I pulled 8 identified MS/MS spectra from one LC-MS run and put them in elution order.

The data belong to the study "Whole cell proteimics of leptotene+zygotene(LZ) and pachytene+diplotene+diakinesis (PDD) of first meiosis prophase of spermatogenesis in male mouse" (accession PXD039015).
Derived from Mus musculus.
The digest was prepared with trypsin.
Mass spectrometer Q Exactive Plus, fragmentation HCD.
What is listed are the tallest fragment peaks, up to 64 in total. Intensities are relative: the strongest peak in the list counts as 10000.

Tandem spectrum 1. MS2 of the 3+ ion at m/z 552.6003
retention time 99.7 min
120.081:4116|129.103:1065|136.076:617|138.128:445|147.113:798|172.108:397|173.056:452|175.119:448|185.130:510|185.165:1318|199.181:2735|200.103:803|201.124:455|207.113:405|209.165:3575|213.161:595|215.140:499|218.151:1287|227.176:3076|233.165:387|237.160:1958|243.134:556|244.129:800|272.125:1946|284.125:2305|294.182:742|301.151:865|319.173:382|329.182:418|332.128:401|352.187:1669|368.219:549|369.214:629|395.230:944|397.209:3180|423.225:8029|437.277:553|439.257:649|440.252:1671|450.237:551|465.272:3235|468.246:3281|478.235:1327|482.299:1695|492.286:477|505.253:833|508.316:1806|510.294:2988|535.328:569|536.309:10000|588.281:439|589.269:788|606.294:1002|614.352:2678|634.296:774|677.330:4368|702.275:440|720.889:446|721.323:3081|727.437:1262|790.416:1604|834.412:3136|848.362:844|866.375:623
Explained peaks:
120.081 imm F
129.103 y1-H2O
147.113 y1
201.124 y2-NH3
218.151 y2
329.182 y3-H2O
478.235 y4
588.281 y5-H2O
589.269 y5-NH3
606.294 y5
677.330 y6
702.275 b6-NH3
790.416 y7
848.362 b7-H2O
866.375 b7
Potential peptides:
1) QKEMDSFLAQMEAK, probable, 90%

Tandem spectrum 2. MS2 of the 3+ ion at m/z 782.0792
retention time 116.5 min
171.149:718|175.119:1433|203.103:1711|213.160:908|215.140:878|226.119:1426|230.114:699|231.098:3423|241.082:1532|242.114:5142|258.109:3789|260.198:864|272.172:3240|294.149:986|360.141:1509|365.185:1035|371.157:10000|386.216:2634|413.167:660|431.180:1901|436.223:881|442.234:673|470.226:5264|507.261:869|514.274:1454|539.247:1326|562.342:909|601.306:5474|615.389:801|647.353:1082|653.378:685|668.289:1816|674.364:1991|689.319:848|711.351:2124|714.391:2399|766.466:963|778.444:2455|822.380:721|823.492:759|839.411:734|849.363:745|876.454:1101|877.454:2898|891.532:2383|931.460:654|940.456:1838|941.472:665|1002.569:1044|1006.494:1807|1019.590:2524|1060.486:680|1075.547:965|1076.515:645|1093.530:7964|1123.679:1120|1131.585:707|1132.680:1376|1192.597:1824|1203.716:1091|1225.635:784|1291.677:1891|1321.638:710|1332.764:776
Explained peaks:
171.149 a2
294.149 y2
365.185 y3
436.223 y4
507.261 y5
647.353 y7-CH4SO
653.378 b6
711.351 y7
766.466 b7
822.380 y8-NH3
823.492 b8
839.411 y8
876.454 y9-CH4SO
940.456 y9
1291.677 b13
Potential peptides:
1) VVGFHLLGPNAGEITQGFAAAM(ox)K, probable, 90%
Another precursor seems to contribute: TEEALQLYNQIIK (2+), giving b2 231.098, y2 260.198, b3 360.141, b4 431.180, y6 778.444, y7 891.532, y8 1019.590, y9 1132.680, y10 1203.716

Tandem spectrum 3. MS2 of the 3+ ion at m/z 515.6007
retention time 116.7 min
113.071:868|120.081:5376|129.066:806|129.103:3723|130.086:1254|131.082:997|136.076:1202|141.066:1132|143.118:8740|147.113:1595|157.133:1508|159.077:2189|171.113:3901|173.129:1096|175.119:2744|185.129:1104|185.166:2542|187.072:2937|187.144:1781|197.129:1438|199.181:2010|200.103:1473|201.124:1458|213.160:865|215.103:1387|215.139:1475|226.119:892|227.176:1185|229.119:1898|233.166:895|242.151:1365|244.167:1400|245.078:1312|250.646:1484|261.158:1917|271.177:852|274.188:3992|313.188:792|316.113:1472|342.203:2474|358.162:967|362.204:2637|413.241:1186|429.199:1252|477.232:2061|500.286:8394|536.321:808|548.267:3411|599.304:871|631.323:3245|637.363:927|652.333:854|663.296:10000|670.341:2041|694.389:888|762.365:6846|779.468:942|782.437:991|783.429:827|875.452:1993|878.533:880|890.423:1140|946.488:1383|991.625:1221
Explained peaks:
129.103 y1-H2O
130.086 y1-NH3
131.082 y2(2+)
143.118 a2
147.113 y1
171.113 b2
242.151 b3
261.158 y2
316.113 internal ADE
358.162 internal DEL
362.204 y3
429.199 internal LADE
477.232 y4
548.267 y5
599.304 b6
663.296 y6
670.341 b7
762.365 y7
783.429 b8
875.452 y8
946.488 y9
Potential peptides:
1) GLADELALVDADTNK, secure, 99%

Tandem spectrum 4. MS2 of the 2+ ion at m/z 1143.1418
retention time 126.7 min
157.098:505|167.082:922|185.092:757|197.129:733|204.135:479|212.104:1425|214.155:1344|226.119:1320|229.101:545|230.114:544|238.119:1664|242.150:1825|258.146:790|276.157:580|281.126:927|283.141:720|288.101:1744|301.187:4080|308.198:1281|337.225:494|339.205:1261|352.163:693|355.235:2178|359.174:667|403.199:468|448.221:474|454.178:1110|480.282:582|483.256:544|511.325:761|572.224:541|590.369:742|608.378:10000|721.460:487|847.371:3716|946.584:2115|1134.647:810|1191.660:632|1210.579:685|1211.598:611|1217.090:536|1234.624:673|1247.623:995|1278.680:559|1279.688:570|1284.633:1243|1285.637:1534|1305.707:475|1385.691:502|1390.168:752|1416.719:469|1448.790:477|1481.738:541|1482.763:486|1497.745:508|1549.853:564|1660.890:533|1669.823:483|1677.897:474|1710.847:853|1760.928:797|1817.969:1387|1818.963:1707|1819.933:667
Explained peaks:
204.135 y2
212.104 internal PN
214.155 a2
226.119 internal PGA
229.101 internal MP
242.150 b2
258.146 internal GLS
301.187 y3
308.198 internal LPP
337.225 b3-H2O
339.205 internal PGAL
355.235 b3
483.256 internal PNTGL
511.325 y5
608.378 y6
721.460 y7
946.584 y10
1134.647 y12
1191.660 y13
1278.680 y14
1279.688 y14 isotope
1448.790 y16
1549.853 y17
1660.890 b18-NH3
1677.897 b18
1760.928 y19
1817.969 y20
1818.963 y20 isotope
Potential peptides:
1) QILLGPNTGLSGGMPGALPPLPGK, secure, 98%

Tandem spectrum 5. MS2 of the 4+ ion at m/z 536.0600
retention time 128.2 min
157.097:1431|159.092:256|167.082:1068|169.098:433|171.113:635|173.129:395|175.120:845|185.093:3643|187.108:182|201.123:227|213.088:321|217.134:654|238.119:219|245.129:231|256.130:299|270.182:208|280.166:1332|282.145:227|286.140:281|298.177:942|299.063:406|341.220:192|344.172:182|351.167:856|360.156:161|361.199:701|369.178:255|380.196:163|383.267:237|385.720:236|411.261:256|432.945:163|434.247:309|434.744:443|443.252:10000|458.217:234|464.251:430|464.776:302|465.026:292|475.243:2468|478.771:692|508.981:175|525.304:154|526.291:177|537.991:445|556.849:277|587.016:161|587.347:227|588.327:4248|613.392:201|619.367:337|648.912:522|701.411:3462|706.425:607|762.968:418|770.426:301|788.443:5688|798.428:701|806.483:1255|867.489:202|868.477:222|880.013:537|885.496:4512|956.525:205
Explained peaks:
171.113 b2
175.120 y1
286.140 b3
432.945 y12(3+)
464.776 y17(4+)
465.026 y17(4+) isotope
508.981 y14(3+)
537.991 y15(3+)
556.849 y10(2+)
587.016 y16(3+)
587.347 y16(3+) isotope
613.392 y11(2+)
619.367 y17(3+)
648.912 y12(2+)
706.425 y13(2+)
762.968 y14(2+)
806.483 y15(2+)
880.013 y16(2+)
Potential peptides:
1) GIDPFSLDALAKEGIVALRR, probable, 90%

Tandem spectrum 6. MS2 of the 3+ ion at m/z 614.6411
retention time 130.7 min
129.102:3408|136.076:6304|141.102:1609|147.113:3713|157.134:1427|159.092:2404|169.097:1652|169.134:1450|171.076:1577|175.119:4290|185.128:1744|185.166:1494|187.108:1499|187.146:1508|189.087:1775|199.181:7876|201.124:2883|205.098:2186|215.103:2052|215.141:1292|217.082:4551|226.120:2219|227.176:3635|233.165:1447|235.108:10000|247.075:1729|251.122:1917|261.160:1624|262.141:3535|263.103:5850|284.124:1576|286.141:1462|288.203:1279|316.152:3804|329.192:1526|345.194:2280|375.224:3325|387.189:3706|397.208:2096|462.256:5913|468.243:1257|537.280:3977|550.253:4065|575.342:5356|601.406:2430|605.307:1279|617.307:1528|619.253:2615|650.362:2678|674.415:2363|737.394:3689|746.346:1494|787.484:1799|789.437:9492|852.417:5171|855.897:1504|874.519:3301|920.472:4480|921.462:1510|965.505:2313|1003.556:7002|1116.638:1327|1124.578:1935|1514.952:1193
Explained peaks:
129.102 y1-H2O
136.076 imm Y
147.113 y1
189.087 a2
217.082 b2
226.120 internal PAG
262.141 y2
286.141 internal DVA
316.152 b3
329.192 y6-NH3(2+)
375.224 y3
387.189 b4
462.256 y4
550.253 b5
575.342 y5
619.253 internal PAGFMD
674.415 y6
789.437 y7
920.472 y8
921.462 precursor(2+)
1124.578 y10
Potential peptides:
1) TDVAYPAGFMDVISIDK, secure, 99%
Another precursor seems to contribute: DFLDSLGFSAR (2+), giving y1 175.119, b2 263.103, y5 537.280, y6 650.362, y7 737.394, y9 965.505

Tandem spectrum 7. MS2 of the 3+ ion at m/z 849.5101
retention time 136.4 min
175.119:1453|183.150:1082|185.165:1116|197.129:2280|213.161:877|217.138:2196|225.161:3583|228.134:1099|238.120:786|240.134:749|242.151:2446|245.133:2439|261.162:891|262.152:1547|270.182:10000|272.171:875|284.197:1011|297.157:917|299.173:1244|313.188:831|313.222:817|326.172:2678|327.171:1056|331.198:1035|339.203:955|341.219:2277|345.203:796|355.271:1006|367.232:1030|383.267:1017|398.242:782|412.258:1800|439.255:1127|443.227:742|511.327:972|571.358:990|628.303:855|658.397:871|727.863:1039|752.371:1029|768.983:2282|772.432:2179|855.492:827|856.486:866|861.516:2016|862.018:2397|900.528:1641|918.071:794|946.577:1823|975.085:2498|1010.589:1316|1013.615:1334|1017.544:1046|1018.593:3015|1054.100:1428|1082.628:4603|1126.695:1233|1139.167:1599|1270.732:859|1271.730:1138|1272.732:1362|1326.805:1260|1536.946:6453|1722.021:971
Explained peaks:
175.119 y1
185.165 internal VL-CO
213.161 internal VL
228.134 internal GGI
242.151 internal LGA
262.152 y2
270.182 b3
284.197 internal AVL
299.173 internal IGQ
339.203 internal QPL
341.219 internal AVLG
355.271 a4
383.267 b4
511.327 b6
571.358 y5
658.397 y6
768.983 y14(2+)
772.432 y7
861.516 y16(2+)
862.018 y16(2+) isotope
900.528 y8
918.071 y17(2+)
946.577 y18(2+)
975.085 y19(2+)
1013.615 y9
1018.593 y20(2+)
1054.100 y21(2+)
1082.628 y22(2+)
1126.695 y10
1139.167 y23(2+)
1326.805 y12
1536.946 y14
1722.021 y16
Potential peptides:
1) VAVLGASGGIGQPLSLLLKNSPLVSR, secure, 99%

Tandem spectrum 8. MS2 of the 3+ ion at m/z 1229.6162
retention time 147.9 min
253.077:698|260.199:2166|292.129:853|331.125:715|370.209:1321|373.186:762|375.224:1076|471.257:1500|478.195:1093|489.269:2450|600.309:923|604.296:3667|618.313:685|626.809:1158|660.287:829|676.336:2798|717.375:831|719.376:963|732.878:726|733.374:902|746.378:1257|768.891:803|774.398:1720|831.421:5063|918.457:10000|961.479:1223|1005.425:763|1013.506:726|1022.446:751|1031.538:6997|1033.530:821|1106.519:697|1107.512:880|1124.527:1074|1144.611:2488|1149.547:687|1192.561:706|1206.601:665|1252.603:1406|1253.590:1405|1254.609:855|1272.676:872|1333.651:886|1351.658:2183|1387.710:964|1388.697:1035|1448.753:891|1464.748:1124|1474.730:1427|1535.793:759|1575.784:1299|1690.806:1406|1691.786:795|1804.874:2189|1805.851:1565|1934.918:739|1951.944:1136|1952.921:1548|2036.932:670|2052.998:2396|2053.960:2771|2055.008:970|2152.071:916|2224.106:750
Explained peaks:
260.199 y2
292.129 internal YQ
331.125 internal NDT
370.209 b4
375.224 y3
471.257 b5
478.195 internal TFND
489.269 y4
600.309 b6-H2O
604.296 y5
618.313 b6
717.375 y6
746.378 b7
774.398 y7
831.421 y8
918.457 y9
961.479 b9
1031.538 y10
1106.519 b10-H2O
1107.512 b10-NH3
1124.527 b10
1144.611 y11
1252.603 b11
1272.676 y12
1333.651 b12-H2O
1351.658 b12
1387.710 y13
1464.748 b13
1474.730 y14
1535.793 b14
1575.784 y15
1690.806 y16
1804.874 y17
1934.918 y18-NH3
1951.944 y18
2052.998 y19
2152.071 y20
Potential peptides:
1) AAVQTFQNTYQVLAVTFNDTSDQIISGGIDNDIK, secure, 99%